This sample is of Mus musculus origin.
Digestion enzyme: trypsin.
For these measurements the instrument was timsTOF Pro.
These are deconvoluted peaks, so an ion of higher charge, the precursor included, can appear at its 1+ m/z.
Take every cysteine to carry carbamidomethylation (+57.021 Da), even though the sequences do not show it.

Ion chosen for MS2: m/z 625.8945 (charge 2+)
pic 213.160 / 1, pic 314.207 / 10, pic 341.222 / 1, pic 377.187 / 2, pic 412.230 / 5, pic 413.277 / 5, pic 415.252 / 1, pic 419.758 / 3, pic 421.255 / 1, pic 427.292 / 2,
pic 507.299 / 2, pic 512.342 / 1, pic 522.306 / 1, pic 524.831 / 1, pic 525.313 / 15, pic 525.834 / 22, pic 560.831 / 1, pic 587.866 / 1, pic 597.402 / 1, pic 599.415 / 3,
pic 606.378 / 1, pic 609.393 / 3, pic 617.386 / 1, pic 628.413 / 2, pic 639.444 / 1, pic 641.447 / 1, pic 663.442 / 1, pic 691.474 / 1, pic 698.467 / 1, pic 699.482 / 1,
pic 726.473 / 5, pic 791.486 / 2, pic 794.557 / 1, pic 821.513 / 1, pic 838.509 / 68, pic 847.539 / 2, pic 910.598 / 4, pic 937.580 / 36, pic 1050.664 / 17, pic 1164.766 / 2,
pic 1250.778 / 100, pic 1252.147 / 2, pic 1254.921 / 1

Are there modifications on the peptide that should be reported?
Yes. Modification entry: hydroxyisobutyrylation on K5.

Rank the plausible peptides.
SLLVK[hydroxyisobutyryl]VIAHGK
Conf.: 90%

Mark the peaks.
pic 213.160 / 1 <int. LV>, pic 314.207 / 10 <b3>, pic 341.222 / 1 <none>, pic 377.187 / 2 <none>, pic 412.230 / 5 <y4>, pic 413.277 / 5 <b4>, pic 415.252 / 1 <none>, pic 419.758 / 3 <y7^2>, pic 421.255 / 1 <int. VIAH>, pic 427.292 / 2 <int. LVK[hydroxyisobutyryl]>,
pic 507.299 / 2 <none>, pic 512.342 / 1 <none>, pic 522.306 / 1 <none>, pic 524.831 / 1 <none>, pic 525.313 / 15 <y5>, pic 525.834 / 22 <y9^2>, pic 560.831 / 1 <none>, pic 587.866 / 1 <none>, pic 597.402 / 1 <none>, pic 599.415 / 3 <none>,
pic 606.378 / 1 <none>, pic 609.393 / 3 <b5-H2O>, pic 617.386 / 1 <p-NH3^2>, pic 628.413 / 2 <none>, pic 639.444 / 1 <none>, pic 641.447 / 1 <none>, pic 663.442 / 1 <none>, pic 691.474 / 1 <none>, pic 698.467 / 1 <none>, pic 699.482 / 1 <none>,
pic 726.473 / 5 <b6>, pic 791.486 / 2 <none>, pic 794.557 / 1 <none>, pic 821.513 / 1 <none>, pic 838.509 / 68 <y7>, pic 847.539 / 2 <none>, pic 910.598 / 4 <b8>, pic 937.580 / 36 <y8>, pic 1050.664 / 17 <y9>, pic 1164.766 / 2 <none>,
pic 1250.778 / 100 <p>, pic 1252.147 / 2 <none>, pic 1254.921 / 1 <none>

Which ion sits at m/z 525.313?
The signal at m/z 525.313 corresponds to y5, namely the last 5 residues (IAHGK), charge 1+.

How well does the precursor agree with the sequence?
Theoretical m/z = 625.8952, thus error = -1.1 ppm.